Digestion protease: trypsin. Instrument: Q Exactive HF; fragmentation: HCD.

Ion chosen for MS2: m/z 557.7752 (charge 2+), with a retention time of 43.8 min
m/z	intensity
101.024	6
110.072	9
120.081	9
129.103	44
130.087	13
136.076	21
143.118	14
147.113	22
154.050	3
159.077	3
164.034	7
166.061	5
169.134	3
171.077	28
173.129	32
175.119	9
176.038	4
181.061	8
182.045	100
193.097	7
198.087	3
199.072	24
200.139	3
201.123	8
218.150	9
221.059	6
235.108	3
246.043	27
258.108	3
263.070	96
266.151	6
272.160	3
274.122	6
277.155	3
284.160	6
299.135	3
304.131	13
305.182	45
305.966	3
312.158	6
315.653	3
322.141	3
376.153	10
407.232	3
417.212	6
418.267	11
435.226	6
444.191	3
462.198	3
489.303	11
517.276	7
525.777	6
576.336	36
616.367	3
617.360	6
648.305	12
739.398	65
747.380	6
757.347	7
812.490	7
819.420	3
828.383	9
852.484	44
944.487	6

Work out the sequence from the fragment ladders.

Given a precursor m/z of 557.7752 and a charge of 2+, the neutral mass equals 1113.536 Da.

From the C-terminus, the y series, with water plus one proton (19.018) as its origin:
y1 147.113: +128.095 = K
y2 218.150: +71.037 = A
y3 305.182: +87.032 = S
y4 418.267: +113.085 = L/I
y5 489.303: +71.036 = A
y6 576.336: +87.033 = S
y7 739.398: +163.062 = Y
y8 852.484: +113.086 = L/I
From the final y ion to the full peptide (MH+): 262.06 = a gap that fits D + M(+15.99) (order open)

b series, N-terminal end first, starting from the mass of a proton (1.007):
b2 263.070: +262.063 = a gap that fits D + M(+15.99), or M + M (order open)
b3 376.153: +113.083 = L/I

Putting the steps together: [262.063 Da]LYSALSAK. This is not a full sequence. Any L could be I.

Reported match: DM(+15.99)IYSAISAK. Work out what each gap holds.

The gap of 262.063 is DM(+15.99), calculated 262.062.
Peptide mass: 1113.538 Da (calculated).

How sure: 99%
Peak assignments:
- 129.103: y1-H2O+
- 130.087: y1-NH3+
- 136.076: immonium Y
- 147.113: y1+
- 159.077: internal SA
- 199.072: b2-CH4SO+
- 200.139: y2-H2O+
- 201.123: y2-NH3+
- 218.150: y2+
- 263.070: b2+
- 272.160: internal SAI
- 277.155: internal IY
- 304.131: internal YSA-H2O
- 305.182: y3+
- 312.158: b3-CH4SO+
- 322.141: internal YSA
- 376.153: b3+
- 418.267: y4+
- 435.226: internal IYSA
- 489.303: y5+
- 525.777: parent-CH4SO++
- 576.336: y6+
- 739.398: y7+
- 852.484: y8+